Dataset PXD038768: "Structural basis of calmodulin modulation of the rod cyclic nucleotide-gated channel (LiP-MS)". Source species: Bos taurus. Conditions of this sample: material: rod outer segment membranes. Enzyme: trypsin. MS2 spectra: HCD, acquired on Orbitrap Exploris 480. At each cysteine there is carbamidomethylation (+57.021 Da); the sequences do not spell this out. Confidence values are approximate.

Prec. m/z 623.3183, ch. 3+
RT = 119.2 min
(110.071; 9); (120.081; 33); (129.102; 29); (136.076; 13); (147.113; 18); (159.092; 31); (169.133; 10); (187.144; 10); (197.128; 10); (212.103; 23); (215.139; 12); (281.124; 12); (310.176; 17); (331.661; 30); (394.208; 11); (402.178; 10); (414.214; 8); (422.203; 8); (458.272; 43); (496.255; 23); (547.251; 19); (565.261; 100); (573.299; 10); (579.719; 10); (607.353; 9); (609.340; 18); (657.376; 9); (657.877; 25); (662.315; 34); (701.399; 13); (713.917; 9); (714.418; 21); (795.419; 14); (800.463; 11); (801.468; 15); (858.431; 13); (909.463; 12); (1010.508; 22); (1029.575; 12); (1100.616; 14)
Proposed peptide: KSDSFPPVTNWLWYK
Confidence in the match: very strong
Next best: none
PTMs: none
Error: +1.4 ppm
Explained intensity: 62%
Backbone bonds with an ion: 9 of 14
From protein: Basigin (BSG, A0AAA9SSZ2)
Location: 176-190
Measured neutral mass: 1866.933 Da
Annotation:
imm. F	120.081
y_1-H2O	129.102
imm. Y	136.076
y_1	147.113
imm. W	159.092
internal PV-CO	169.133
internal PV	197.128
y_2	310.176
b_6(2+)	331.661
internal TNW	402.178
internal NWL	414.214
y_3	496.255
b_5-H2O	547.251
b_5	565.261
y_4	609.340
b_6	662.315
y_5	795.419
b_8	858.431
y_6	909.463
y_7	1010.508